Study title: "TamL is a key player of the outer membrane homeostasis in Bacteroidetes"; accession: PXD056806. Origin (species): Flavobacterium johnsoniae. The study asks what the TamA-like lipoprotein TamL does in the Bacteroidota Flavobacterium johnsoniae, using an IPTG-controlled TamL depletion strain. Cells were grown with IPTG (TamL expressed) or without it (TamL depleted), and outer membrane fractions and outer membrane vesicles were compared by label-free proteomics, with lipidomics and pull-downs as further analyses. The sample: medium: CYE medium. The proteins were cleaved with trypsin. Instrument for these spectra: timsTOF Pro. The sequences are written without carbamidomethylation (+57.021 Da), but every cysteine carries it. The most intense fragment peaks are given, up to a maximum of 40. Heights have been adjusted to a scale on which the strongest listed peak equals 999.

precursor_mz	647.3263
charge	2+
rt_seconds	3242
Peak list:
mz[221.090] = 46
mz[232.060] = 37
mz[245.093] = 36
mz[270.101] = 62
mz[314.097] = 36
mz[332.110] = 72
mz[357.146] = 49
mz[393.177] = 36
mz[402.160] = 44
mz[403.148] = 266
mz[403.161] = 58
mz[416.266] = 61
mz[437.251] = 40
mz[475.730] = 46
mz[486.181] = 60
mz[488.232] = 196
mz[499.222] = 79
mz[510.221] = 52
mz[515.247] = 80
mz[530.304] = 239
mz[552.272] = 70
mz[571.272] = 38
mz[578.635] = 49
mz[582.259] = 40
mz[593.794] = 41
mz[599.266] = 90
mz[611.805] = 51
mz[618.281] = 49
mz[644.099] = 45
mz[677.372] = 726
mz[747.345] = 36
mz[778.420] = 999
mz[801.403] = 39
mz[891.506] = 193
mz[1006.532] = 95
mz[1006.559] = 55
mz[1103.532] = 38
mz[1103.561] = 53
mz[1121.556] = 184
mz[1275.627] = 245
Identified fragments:
m/z 314.097: internal TDN(deam)-H2O
m/z 332.110: internal TDN(deam)
m/z 403.148: b4
m/z 416.266: y4
m/z 437.251: y8-H2O^2+
m/z 530.304: y5
m/z 552.272: y10-H2O^2+
m/z 599.266: b6-H2O
m/z 611.805: y11^2+
m/z 677.372: y6
m/z 778.420: y7
m/z 891.506: y8
m/z 1006.532: y9
m/z 1121.556: y10
Likeliest peptide: ATDN(deam)LTFNAGLR
Confidence in the match: 99%
Other candidates: none
Modified residues: deamidation on N4 | Theoretical neutral mass: 1292.6361 Da | Precursor error: +1.5 ppm | Taxon: Flavobacterium johnsoniae | Measured neutral mass: 1292.638 Da | Residues the ladder does not order: A9-R12